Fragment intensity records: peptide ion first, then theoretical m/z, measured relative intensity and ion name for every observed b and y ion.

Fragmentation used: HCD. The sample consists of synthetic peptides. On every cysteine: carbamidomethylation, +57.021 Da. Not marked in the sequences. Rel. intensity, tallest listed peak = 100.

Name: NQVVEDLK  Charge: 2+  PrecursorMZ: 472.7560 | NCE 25
147.113	6	y1
243.109	72	b2
260.197	36	y2
302.171	2	y5²⁺
342.177	24	b3
351.705	1	y6²⁺
375.224	9	y3
415.735	3	y7²⁺
441.246	4	b4
504.266	22	y4
570.288	1	b5
603.335	84	y5
685.315	2	b6
702.403	100	y6
798.399	1	b7
830.462	2	y7

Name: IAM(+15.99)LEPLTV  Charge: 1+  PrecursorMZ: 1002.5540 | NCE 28
185.128	2	b2
219.134	13	y2
332.164	48	b3
332.218	2	y3
429.271	100	y4
445.248	24	b4
558.313	8	y5
574.291	58	b5
671.343	10	b6
784.427	15	b7
818.433	1	y7
885.475	9	b8
889.470	1	y8

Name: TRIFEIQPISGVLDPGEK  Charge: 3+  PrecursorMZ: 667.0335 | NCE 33
147.113	5	y1
273.132	1	y5²⁺
276.155	2	y2
324.179	3	b5²⁺
333.177	3	y3
371.240	2	b3
380.721	6	b6²⁺
430.230	100	y4
444.751	5	b7²⁺
493.277	4	b8²⁺
518.309	5	b4
545.257	8	y5
556.303	4	y11²⁺
647.351	54	b5
658.341	11	y6
757.409	4	y7
760.435	31	b6
814.430	14	y8
871.472	4	y16²⁺
888.494	67	b7
901.463	43	y9
1014.547	4	y10
1098.631	2	b9
1111.599	17	y11
1242.684	2	b11

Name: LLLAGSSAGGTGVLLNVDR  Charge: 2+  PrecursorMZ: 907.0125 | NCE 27
175.119	18	y1
227.175	92	b2
290.146	17	y2
340.259	63	b3
389.214	13	y3
411.297	22	b4
468.318	11	b5
503.257	47	y4
555.350	12	b6
616.341	25	y5
642.382	10	b7
713.419	11	b8
729.425	34	y6
737.386	23	y16²⁺
770.441	7	b9
793.928	35	y17²⁺
828.494	13	y7
885.515	31	y8
986.563	15	y9
1043.584	25	y10
1100.606	100	y11
1171.643	48	y12
1258.675	40	y13
1345.707	33	y14
1402.729	59	y15
1473.766	27	y16
1586.850	9	y17

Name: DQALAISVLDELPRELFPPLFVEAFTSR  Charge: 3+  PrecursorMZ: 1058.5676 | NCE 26
244.093	19	b2
315.130	33	b3
428.214	13	b4
499.251	17	b5
612.335	12	b6
632.340	100	y11²⁺
953.515	13	y16²⁺
1074.578	15	y18²⁺
1132.092	33	y19²⁺
1166.620	16	y10
1188.634	49	y20²⁺
1238.168	18	y21²⁺
1263.673	50	y11
1281.684	84	y22²⁺
1338.226	74	y23²⁺
1373.744	88	y24²⁺
1465.805	36	y26²⁺

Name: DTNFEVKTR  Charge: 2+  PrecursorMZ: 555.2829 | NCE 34
175.119	38	y1
217.082	56	b2
252.169	2	y4²⁺
276.167	49	y2
316.690	4	y5²⁺
331.125	43	b3
390.224	43	y6²⁺
404.262	62	y3
447.246	65	y7²⁺
478.193	15	b4
497.769	42	y8²⁺
503.330	85	y4
607.236	6	b5
632.373	100	y5
706.304	1	b6
779.441	69	y6
893.484	41	y7
935.447	1	b8
994.532	1	y8

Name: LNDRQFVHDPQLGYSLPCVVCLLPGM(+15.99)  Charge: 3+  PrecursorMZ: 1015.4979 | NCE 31
166.053	16	y1
223.075	23	y2
228.134	1	b2
320.127	100	y3
433.212	6	y4
499.262	1	b4
563.275	2	b9²⁺
611.802	1	b10²⁺
627.321	1	b5
675.831	3	b11²⁺
732.373	3	b12²⁺
760.884	3	b13²⁺
774.389	2	b6
842.416	7	b14²⁺
873.458	6	b7
885.932	6	b15²⁺
942.474	8	b16²⁺
991.000	1	b17²⁺
1010.517	6	b8
1071.015	6	b18²⁺
1120.549	6	b19²⁺
1125.544	22	b9
1170.084	6	b20²⁺
1250.099	5	b21²⁺
1306.641	3	b22²⁺
1350.655	2	b11
1351.666	1	y23²⁺
1363.183	2	b23²⁺
1463.739	2	b12
1520.760	1	b13
1683.824	1	b14
1770.856	1	b15
1883.940	3	b16

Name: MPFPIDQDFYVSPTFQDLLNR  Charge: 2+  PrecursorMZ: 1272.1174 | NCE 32
175.119	17	y1
229.101	14	b2
289.162	12	y2
376.169	47	b3
402.246	9	y3
473.222	17	b4
515.330	45	y4
586.306	13	b5
630.357	8	y5
701.333	10	b6
758.416	12	y6
905.484	8	y7
944.418	12	b8
1103.584	74	y9
1190.616	100	y10
1289.685	53	y11
1452.748	35	y12
1599.817	28	y13
1714.844	22	y14
1957.929	14	y16

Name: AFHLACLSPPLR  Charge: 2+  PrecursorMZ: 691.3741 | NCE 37
175.119	16	y1
356.172	74	b3
469.256	13	b4
482.309	26	y4
540.293	2	b5
569.341	13	y5
582.321	6	y10²⁺
682.425	10	y6
700.324	3	b6
842.455	37	y7
913.492	100	y8
1026.576	60	y9
1163.635	6	y10

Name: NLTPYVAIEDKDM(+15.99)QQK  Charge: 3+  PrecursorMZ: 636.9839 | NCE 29
147.113	25	y1
228.134	62	b2
275.171	5	y2
329.182	24	b3
403.230	4	y3
454.711	6	y7²⁺
550.265	11	y4
575.774	4	y9²⁺
611.293	22	y10²⁺
660.827	20	y11²⁺
665.292	4	y5
742.359	24	y12²⁺
759.404	24	b7
790.885	100	y13²⁺
793.387	12	y6
841.409	78	y14²⁺
908.414	12	y7
1037.457	19	y8
1150.541	12	y9
1221.578	16	y10
1320.646	6	y11

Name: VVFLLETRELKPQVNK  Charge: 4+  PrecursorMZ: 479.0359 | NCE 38
147.113	76	y1
199.144	50	b2
261.156	88	y2
293.171	14	y5²⁺
346.213	6	b3
360.224	28	y3
485.616	6	y12³⁺
488.283	6	y4
523.310	9	y13³⁺
585.336	76	y5
606.857	38	y10²⁺
671.378	42	y11²⁺
713.427	10	b12²⁺
713.430	10	y6
727.920	100	y12²⁺
784.462	41	y13²⁺
857.996	10	y14²⁺